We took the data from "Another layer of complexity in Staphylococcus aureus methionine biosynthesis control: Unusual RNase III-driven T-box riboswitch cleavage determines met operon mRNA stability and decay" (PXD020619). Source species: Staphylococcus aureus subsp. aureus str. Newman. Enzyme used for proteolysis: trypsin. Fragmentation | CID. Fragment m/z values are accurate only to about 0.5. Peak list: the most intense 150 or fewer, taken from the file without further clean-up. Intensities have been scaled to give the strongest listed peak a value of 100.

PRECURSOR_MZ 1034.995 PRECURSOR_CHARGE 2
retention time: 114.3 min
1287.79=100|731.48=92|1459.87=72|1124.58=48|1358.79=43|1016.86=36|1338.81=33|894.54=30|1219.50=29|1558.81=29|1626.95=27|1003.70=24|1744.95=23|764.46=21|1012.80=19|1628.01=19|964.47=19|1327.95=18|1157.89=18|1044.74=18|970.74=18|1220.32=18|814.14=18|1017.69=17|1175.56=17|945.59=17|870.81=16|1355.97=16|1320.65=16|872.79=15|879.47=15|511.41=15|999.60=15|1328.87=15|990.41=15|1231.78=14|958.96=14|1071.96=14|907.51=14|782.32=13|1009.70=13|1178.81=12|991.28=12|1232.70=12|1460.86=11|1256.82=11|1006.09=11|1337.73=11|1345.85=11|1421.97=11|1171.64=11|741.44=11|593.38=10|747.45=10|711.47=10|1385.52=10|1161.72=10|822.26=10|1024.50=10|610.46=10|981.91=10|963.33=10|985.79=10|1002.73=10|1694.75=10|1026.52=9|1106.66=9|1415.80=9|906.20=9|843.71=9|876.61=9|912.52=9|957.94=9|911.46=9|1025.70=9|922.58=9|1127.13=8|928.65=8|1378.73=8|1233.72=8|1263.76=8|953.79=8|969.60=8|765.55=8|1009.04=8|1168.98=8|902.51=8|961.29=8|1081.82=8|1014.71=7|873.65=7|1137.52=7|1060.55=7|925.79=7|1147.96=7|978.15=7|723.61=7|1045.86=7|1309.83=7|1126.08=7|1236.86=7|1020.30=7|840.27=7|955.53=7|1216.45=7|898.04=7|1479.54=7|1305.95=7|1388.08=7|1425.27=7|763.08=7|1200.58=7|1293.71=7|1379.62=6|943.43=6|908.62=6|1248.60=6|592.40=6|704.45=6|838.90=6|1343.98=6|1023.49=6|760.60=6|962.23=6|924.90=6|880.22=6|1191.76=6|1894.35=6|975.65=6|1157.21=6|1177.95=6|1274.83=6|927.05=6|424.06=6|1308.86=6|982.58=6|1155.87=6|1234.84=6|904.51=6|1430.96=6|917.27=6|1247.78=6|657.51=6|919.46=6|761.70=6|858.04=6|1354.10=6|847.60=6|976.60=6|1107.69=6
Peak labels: {"731.48": "y6", "894.54": "y7 +Y", "1009.70": "y8 +D", "1124.58": "y9 +D", "1287.79": "y10 +Y", "1358.79": "y11 +A", "1459.87": "y12 +T", "1558.81": "y13 +V", "1744.95": "y14 +W", "978.15": "y16++ +PL", "511.41": "b4", "610.46": "b5 +V", "711.47": "b6 +T", "945.59": "b8 +AY", "1060.55": "b9 +D", "1175.56": "b10 +D", "1338.81": "b11 +Y", "1694.75": "b14 +PMQ", "876.61": "y7-H2O", "592.40": "b5-H2O", "593.38": "b5-NH3", "764.46": "b7-H2O", "928.65": "b8-NH3", "1320.65": "b11-H2O", "1460.86": "y12 isotope"}
Possible peptides:
  NPLWVTAYDDYPMQSIR	99%
Modifications: none | Intensity explained: 35% | Backbone bonds with an ion: 11 of 16 | Neutral mass: 2067.975 Da